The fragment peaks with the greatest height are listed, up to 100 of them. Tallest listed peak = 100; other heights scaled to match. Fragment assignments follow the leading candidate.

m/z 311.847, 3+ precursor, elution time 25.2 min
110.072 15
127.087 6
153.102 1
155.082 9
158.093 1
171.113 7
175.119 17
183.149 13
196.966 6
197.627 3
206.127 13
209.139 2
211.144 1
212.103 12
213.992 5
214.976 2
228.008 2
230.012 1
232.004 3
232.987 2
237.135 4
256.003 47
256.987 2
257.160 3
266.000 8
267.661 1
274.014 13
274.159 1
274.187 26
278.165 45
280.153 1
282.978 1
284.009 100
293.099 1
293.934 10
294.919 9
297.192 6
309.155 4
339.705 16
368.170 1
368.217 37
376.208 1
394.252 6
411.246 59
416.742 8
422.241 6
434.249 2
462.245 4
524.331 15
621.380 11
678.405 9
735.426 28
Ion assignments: 175.119 [y(1) +R] | 274.187 [y(2) +V] | 411.246 [y(3) +H] | 206.127 [y(3)²⁺] | 524.331 [y(4) +I] | 621.380 [y(5) +P] | 678.405 [y(6) +G] | 339.705 [y(6)²⁺] | 735.426 [y(7) +G] | 368.217 [y(7)²⁺] | 416.742 [y(8)²⁺ +P] | 278.165 [y(8)³⁺] | 158.093 [y(1)-NH3] | 257.160 [y(2)-NH3] | 171.113 [a(2)] | 127.087 [internal PG-CO] | 155.082 [internal PG] | 183.149 [internal PI-CO] | 209.139 [internal HV-CO] | 211.144 [internal PI] | 212.103 [internal PGG] | 237.135 [internal HV] | 309.155 [internal PGGP] | 422.241 [internal PGGPI] | 110.072 [H immonium]
Interpretation: TPGGPIHVR
Est. probability: 99%
Also possible: n/a
Mods: none | Calculated monoisotopic mass: 932.5192 Da | Matched intensity: 60% | Source protein: Cytochrome P450 27C1 (CYP27C1, Q4G0S4) | Residues: 529-537 | Species: Homo sapiens | Neutral mass: 932.519 Da

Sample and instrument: The sample originates from Homo sapiens. How were the ions fragmented? By HCD.